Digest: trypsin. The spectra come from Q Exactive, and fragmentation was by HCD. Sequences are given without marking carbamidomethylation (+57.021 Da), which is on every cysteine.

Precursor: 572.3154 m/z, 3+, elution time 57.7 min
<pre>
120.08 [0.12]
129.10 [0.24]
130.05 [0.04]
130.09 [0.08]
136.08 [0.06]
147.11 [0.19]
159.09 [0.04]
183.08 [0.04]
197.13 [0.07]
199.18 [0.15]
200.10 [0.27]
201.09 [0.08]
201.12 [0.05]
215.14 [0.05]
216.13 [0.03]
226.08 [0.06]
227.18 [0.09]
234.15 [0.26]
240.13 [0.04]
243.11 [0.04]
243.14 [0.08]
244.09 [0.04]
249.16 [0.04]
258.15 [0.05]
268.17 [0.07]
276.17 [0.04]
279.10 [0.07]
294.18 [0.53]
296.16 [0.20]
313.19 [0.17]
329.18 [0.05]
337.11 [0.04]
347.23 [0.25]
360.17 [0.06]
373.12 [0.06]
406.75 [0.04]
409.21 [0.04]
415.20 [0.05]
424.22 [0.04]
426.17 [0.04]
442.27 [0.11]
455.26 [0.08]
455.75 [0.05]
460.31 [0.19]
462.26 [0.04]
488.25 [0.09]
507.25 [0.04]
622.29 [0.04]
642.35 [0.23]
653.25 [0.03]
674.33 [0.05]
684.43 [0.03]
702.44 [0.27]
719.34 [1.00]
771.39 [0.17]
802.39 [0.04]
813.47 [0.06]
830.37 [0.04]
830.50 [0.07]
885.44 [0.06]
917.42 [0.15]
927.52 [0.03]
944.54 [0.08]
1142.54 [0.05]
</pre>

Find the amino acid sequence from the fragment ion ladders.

A neutral mass of 1713.924 Da follows from the precursor at m/z 572.3154 with charge 3+.

Start at 19.018 (water plus a proton) and follow the y series from the C-terminus:
y1 147.11: +128.09 = K
y2 234.15: +87.04 = S
y3 347.23: +113.08 = L/I
y4 460.31: +113.08 = L/I
y6 702.44: +242.13 = maybe E + L/I, or K + N; order not shown
y7 830.50: +128.06 = Q
y8 944.54: +114.04 = N
Delta (MH+ - last y): 770.39 = residues left unassigned

We read the b series from the N-terminus, starting from a proton (1.007):
b2 258.15: +257.14 = maybe E + K, or R + T; order not shown
b3 329.18: +71.03 = A
b4 442.27: +113.09 = L/I
b6 642.35: +200.08 = maybe A + E; order not shown
b7 771.39: +129.04 = E
b8 885.44: +114.05 = N
b10 1142.54: +257.10 = maybe A + W, or C(+57.02) + P, or E + Q; order not shown

Given the precursor mass, the b ion at 1142.54 and the y ion at 702.44 break bonds that are 129.04 apart: E
Given the precursor mass, the b ion at 1142.54 and the y ion at 460.31 break bonds that are 113.09 apart: L/I

The steps fix [gap 257.14]AL[gap 200.08]ENQELLLSK, where a mass stands for residues that they leave open. Read L as L or I.

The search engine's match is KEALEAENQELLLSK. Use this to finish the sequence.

257.14: KE, 257.138 by calculation
200.08: EA, 200.080 by calculation
The whole peptide comes to 1713.915 Da, against 1713.924 measured.

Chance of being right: 99%
What each peak is:
y1-H2O	129.10
y1-NH3	130.09
y1	147.11
y2-H2O	216.13
y2	234.15
b2-H2O	240.13
b2	258.15
b3	329.18
y3	347.23
y7-H2O²⁺	406.75
b4	442.27
y4	460.31
b9²⁺	507.25
b6	642.35
y6-H2O	684.43
y6	702.44
b7	771.39
y7-NH3	813.47
y7	830.50
b8	885.44
y8-NH3	927.52
y8	944.54
b10	1142.54